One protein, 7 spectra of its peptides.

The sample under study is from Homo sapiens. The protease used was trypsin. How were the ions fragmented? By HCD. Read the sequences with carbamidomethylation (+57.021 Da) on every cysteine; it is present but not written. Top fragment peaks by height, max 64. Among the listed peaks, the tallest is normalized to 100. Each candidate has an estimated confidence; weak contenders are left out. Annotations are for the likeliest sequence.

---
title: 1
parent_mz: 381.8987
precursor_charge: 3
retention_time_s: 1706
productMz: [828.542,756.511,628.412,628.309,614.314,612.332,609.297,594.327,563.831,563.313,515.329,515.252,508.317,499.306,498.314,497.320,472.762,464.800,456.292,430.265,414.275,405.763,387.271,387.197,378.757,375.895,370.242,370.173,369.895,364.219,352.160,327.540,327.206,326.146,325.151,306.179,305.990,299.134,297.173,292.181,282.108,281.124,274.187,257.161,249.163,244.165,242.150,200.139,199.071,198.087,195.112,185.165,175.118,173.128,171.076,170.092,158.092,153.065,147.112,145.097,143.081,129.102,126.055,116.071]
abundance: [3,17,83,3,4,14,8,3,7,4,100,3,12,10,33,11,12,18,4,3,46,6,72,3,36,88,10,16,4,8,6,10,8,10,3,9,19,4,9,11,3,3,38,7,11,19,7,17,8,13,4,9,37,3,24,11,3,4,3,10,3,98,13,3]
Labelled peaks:
  158.092 y1-17
  175.118 y1
  198.087 b2-18
  199.071 b2-17
  200.139 int AK
  242.150 int IQ
  257.161 y2-17
  274.187 y2
  299.134 b3-18
  306.179 b6-18(2+)
  370.173 b4-18
  370.242 y3-17
  375.895 p-18(3+)
  378.757 y6(2+)
  387.271 y3
  405.763 y7-17(2+)
  414.275 y7(2+)
  464.800 y8(2+)
  497.320 y4-18
  499.306 y9-18(2+)
  508.317 y9(2+)
  515.329 y4
  612.332 b6-17
  628.412 y5
  756.511 y6
Best hit: QSTAKIQIVR - confident, 99%

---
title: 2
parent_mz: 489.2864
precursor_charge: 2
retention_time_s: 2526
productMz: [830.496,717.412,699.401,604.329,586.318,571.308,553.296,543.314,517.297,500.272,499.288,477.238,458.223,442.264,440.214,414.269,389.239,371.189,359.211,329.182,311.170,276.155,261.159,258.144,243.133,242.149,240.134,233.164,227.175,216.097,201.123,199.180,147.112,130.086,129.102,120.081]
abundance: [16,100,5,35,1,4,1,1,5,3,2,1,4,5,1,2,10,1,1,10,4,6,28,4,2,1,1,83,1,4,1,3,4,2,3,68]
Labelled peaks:
  120.081 imm. F
  129.102 y1-18
  130.086 y1-17
  147.112 y1
  199.180 int LL-28
  201.123 int LS
  216.097 int SQ
  227.175 int LL
  233.164 a2
  242.149 int QL
  243.133 int LQ(+0.98)
  258.144 y2-18
  261.159 b2
  276.155 y2
  311.170 int LSQ-18
  329.182 int LSQ
  359.211 y6(2+)
  371.189 int QLQ(+0.98)
  389.239 y3
  442.264 int LLSQ
  458.223 int SQLQ(+0.98)
  499.288 y4-18
  500.272 y4-17
  517.297 y4
  586.318 y5-18
  604.329 y5
  699.401 y6-18
  717.412 y6
  830.496 y7
Best hit: FLLSQLQ(+0.98)K - confident, 99%

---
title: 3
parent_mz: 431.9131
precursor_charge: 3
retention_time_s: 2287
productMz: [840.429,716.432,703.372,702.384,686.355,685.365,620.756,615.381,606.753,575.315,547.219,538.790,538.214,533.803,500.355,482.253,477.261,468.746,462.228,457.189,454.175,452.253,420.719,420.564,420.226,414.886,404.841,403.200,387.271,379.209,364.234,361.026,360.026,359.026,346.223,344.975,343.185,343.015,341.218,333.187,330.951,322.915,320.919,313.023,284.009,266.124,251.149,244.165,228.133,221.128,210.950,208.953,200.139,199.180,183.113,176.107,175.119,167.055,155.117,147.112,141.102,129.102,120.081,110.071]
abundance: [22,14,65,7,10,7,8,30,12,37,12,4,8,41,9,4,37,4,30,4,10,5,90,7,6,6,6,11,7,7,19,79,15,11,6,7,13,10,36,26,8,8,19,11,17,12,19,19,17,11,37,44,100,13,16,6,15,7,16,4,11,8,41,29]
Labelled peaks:
  110.071 imm. H
  175.119 y1
  200.139 a2
  228.133 b2
  251.149 int LH
  266.124 int HQ
  333.187 y3
  341.218 b3
  343.185 y6-18(2+)
  364.234 int LLH
  379.209 int LHQ
  420.719 y7(2+)
  462.228 y4
  468.746 y8-17(2+)
  477.261 y8(2+)
  533.803 y9(2+)
  575.315 y5
  685.365 y6-18
  703.372 y6
  840.429 y7
Best hit: NILLHQLQ(+0.98)SAR - confident, 99%

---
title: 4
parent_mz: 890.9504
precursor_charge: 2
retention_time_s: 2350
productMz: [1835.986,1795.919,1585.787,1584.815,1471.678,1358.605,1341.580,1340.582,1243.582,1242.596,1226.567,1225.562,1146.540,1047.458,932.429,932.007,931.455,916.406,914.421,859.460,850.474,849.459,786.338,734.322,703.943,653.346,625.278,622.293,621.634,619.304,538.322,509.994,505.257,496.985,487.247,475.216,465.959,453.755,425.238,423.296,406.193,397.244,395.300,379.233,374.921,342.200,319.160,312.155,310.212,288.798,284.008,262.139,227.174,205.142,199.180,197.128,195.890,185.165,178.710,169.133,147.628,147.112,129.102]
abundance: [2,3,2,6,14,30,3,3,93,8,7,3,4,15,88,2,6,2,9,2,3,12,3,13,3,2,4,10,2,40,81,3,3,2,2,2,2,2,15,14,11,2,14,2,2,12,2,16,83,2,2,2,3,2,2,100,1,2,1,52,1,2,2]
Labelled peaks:
  129.102 y1-18
  147.112 y1
  169.133 a2
  197.128 b2
  199.180 int IL-28
  227.174 int IL
  262.139 y2
  310.212 b3
  312.155 int DPV
  319.160 y3
  342.200 int ILD
  395.300 a4
  406.193 y4
  423.296 b4
  425.238 int LDPV
  487.247 y5-18
  505.257 y5
  538.322 b5
  619.304 y6
  622.293 y12(2+)
  625.278 int PVDPTN(+0.98)
  734.322 y7
  849.459 b8
  914.421 y9-18
  932.429 y9
  1047.458 y10
  1225.562 y12-18
  1243.582 y12
  1340.582 y13-18
  1341.580 y13-17
  1358.605 y13
  1471.678 y14
Best hit: PVILDPVDPTN(+0.98)NVSGDK - probable, 85%; or PVILDPVDPTNN(+0.98)VSGDK - unlikely, 10%

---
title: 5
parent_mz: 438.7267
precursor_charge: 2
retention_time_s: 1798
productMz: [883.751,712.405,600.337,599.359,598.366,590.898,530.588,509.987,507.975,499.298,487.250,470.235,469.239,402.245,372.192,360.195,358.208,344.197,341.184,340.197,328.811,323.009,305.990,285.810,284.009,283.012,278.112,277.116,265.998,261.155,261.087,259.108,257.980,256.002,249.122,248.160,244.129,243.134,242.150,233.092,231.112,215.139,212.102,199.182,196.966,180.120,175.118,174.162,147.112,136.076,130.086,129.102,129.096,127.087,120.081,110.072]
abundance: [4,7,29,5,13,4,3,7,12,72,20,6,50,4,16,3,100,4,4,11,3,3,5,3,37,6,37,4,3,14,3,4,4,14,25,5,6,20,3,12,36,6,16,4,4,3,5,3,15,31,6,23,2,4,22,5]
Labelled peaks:
  120.081 imm. F
  129.102 y1-18
  130.086 y1-17
  147.112 y1
  244.129 y4(2+)
  249.122 a2
  259.108 b2-18
  261.155 y2
  277.116 b2
  340.197 y3-18
  341.184 y3-17
  358.208 y3
  372.192 b3-18
  469.239 y4-18
  487.250 y4
  600.337 y5
Best hit: EFLQ(+0.98)PNK - confident, 99%

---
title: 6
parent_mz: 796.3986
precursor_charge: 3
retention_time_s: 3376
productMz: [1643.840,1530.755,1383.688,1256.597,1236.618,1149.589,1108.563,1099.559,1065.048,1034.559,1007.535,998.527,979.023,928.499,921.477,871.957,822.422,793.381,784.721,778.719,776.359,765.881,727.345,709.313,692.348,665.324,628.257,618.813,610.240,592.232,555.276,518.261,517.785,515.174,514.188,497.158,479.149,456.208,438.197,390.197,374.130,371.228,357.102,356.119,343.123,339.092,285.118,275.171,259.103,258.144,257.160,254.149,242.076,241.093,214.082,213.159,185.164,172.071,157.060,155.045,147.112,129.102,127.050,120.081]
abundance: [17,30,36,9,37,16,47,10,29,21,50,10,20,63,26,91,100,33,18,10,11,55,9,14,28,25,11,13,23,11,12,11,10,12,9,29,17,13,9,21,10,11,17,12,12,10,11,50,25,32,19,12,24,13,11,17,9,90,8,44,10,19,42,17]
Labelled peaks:
  120.081 imm. F
  129.102 y1-18
  147.112 y1
  155.045 b2-17
  172.071 b2
  185.164 int LV-28
  213.159 int LV
  241.093 b3-18
  242.076 b3-17
  257.160 y2-18
  258.144 y2-17
  259.103 b3
  275.171 y2
  356.119 b4-18
  357.102 b4-17
  371.228 int GTLV
  374.130 b4
  390.197 y3
  514.188 b6-18
  515.174 b6-17
  517.785 y8(2+)
  518.261 y4
  618.813 y10(2+)
  628.257 b7-17
  665.324 y5
  692.348 y11(2+)
  765.881 y12(2+)
  776.359 y6-17
  793.381 y6
  822.422 y13(2+)
  871.957 y14(2+)
  921.477 y7
  928.499 y15(2+)
  979.023 y16(2+)
  998.527 y17-18(2+)
  1007.535 y17(2+)
  1034.559 y8
  1065.048 y18(2+)
  1099.559 y19-18(2+)
  1108.563 y19(2+)
  1149.589 y9
  1236.618 y10
  1383.688 y11
  1530.755 y12
  1643.840 y13
Best hit: GNSDGTLVLFFSDLKQFQDQK - confident, 99%

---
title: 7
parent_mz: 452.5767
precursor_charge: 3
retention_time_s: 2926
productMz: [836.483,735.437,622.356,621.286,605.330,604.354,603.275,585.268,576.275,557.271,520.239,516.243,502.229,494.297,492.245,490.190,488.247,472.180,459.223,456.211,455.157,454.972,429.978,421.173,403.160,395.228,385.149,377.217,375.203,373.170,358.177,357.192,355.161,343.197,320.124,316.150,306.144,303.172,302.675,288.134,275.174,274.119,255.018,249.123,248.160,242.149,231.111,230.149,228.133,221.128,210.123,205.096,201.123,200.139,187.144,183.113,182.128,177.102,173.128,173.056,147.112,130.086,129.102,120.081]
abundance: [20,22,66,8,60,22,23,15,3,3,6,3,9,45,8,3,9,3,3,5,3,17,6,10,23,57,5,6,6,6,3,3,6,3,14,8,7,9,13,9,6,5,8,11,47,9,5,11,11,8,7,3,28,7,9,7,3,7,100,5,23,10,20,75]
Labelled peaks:
  120.081 imm. F
  129.102 y1-18
  130.086 y1-17
  147.112 y1
  173.056 int DG
  173.128 a2
  177.102 int GF-28
  183.113 b2-18
  200.139 int QV-28
  201.123 b2
  205.096 int GF
  221.128 int FT-28
  228.133 int QV
  230.149 y2-18
  231.111 int FT-18
  242.149 int IQ
  248.160 y2
  249.123 int FT
  288.134 int GFT-18
  302.675 y5-18(2+)
  306.144 int GFT
  316.150 b3
  320.124 int DGF
  343.197 int TIQ
  355.161 b4-18
  373.170 b4
  375.203 int QVF
  377.217 y3-18
  395.228 y3
  421.173 int DGFT
  492.245 a5
  494.297 y4
  502.229 b5-18
  520.239 b5
  603.275 b6-18
  605.330 y5-17
  621.286 b6
  622.356 y5
  735.437 y6
  836.483 y7
Best hit: SLDGFTIQVFTK - confident, 99%

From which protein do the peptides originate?
2'-5'-oligoadenylate synthase 2 (OAS2, P29728).

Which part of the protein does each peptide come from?
GNSDGTLVLFFSDLKQFQDQK (71-91), SLDGFTIQVFTK (123-134), NILLHQLQSAR (278-288), PVILDPVDPTNNVSGDK (289-305), EFLQPNK (354-360), QSTAKIQIVR (384-393), FLLSQLQK (623-630).

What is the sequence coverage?
12% of the sequence (86 out of 719 residues).